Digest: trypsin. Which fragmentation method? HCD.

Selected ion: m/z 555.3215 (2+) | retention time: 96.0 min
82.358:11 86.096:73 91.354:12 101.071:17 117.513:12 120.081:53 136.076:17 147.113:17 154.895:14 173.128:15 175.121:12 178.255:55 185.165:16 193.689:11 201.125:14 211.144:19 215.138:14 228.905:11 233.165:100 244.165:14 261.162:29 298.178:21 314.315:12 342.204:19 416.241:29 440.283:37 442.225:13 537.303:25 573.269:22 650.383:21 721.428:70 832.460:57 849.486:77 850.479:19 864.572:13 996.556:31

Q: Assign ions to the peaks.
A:
mz,ion
147.113,y(1)
537.303,y(4)
650.383,y(5)
721.428,y(6)
849.486,y(7)
996.556,y(8)
261.162,b(2)
832.460,y(7)-NH3
233.165,a(2)
86.096,imm. L/I
101.071,imm. Q
120.081,imm. F
136.076,imm. Y

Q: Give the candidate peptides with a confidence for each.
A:
- LFQALNYLK (confidence 99%)

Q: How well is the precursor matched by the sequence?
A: m/z (calc) = 555.3213; error = +0.3 ppm.